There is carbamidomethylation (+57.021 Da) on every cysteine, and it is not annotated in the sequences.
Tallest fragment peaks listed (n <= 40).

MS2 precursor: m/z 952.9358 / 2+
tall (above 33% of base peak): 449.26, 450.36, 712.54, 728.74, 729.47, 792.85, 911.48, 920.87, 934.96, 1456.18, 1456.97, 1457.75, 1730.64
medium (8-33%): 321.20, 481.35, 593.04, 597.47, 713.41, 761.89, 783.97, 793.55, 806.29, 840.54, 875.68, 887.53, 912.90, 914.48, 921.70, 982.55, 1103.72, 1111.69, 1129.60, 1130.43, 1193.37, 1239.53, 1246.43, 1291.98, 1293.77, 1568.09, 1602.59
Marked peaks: 597.47 -> y4; 712.54 -> y5 +D; 840.54 -> y6 +Q; 911.48 -> y7 +A; 982.55 -> y8 +A; 1129.60 -> y9 +M(+15.99); 728.74 -> y12²⁺ +PTE; 792.85 -> y13²⁺ +Q; 321.20 -> b2 +(+26.02)-FF; 449.26 -> b3 +Q; 1193.37 -> b10; 1602.59 -> b13 +DFF; 1730.64 -> b14 +Q; 1111.69 -> y9-H2O; 783.97 -> y13-H2O²⁺; 713.41 -> y5+i
Proposed peptide: (+26.02)-FFQPTEM(+15.99)AAQDFFQR
Estimated probability: 85%
Other candidates: anything else, 15%
Mods: an acetaldehyde adduct on the N-terminus and oxidation on M7 | Error: +0.4 ppm | Share of listed intensity explained: 39% | Cleavages seen: 10 of 14 | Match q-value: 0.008 | Source protein: AP-2 complex subunit alpha-1 (AP2A1, O95782) | Protein positions: 864-878

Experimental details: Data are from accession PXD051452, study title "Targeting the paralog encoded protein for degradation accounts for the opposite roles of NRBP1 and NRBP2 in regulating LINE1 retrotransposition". The sample was sourced from Homo sapiens. Recorded for this sample: strain: MCF-7; material: cells; extract: immunoprecipitate, in-gel trypsin digest. Proteins were subjected to digestion with trypsin. Fragment tolerance: 0.5 m/z.